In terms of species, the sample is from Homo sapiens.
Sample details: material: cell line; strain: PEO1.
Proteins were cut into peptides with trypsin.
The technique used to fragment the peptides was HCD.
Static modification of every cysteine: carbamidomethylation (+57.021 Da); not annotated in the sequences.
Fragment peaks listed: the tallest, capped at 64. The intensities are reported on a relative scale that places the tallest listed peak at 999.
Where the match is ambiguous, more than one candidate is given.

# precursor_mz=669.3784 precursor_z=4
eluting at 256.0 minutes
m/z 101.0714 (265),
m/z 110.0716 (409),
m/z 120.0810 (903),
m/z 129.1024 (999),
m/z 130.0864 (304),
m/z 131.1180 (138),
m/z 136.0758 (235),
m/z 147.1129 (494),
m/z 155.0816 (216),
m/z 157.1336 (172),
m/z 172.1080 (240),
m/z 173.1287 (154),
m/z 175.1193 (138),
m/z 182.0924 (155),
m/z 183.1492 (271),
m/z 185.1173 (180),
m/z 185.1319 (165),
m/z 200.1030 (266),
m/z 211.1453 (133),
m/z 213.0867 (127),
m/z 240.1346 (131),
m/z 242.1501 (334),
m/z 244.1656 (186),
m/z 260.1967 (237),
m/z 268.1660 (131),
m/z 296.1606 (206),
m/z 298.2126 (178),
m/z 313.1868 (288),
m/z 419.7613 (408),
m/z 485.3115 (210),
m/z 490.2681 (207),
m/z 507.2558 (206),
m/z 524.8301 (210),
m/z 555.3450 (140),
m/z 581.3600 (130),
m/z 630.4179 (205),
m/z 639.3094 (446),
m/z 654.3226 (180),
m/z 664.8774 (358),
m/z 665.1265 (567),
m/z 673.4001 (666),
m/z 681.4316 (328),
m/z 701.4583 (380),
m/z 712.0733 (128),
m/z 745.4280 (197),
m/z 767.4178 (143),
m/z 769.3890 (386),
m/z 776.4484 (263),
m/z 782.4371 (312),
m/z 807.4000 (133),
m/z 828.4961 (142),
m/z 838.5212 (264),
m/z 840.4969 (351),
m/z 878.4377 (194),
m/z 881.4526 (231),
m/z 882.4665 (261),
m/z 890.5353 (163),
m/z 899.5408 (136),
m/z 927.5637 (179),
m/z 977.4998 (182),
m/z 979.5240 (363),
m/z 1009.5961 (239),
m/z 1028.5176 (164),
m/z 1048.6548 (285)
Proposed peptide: QALQTDPAAVKLENFPIHAITGVLK
Conf.: 0.99
Precursor mass error: -0.3 ppm; Bond coverage: 12 of 24; Protein match: Unconventional myosin-IXb (MYO9B, Q13459); Order not fixed by the main ion series: Q1-A2, T5-D6, P7-V10, L12-F15, P16-I17, I20-V23
Peak identities: 147.11 is y1, 260.20 is y2, 630.42 is y6, 701.46 is y7, 838.52 is y8, 419.76 is y8(2+), 1048.65 is y10, 524.83 is y10(2+), 776.45 is y14(2+), 840.50 is y15(2+), 1009.60 is y19(2+), 673.40 is y19(3+), 745.43 is y21(3+), 200.10 is b2, 313.19 is b3, 129.10 is y1-18, 130.09 is y1-17, 182.09 is b2-18, 296.16 is b3-17, 639.31 is b6-18, 807.40 is b8-18, 878.44 is b9-18, 977.50 is b10-18, 101.07 is a1, 172.11 is a2, 664.88 is parent-18(4+), 665.13 is parent-17(4+), 183.15 is int PI-28, 211.15 is int PI, 213.09 is int DP, 240.13 is int PAA, 242.15 is int LQ, 110.07 is immonium H, 120.08 is immonium F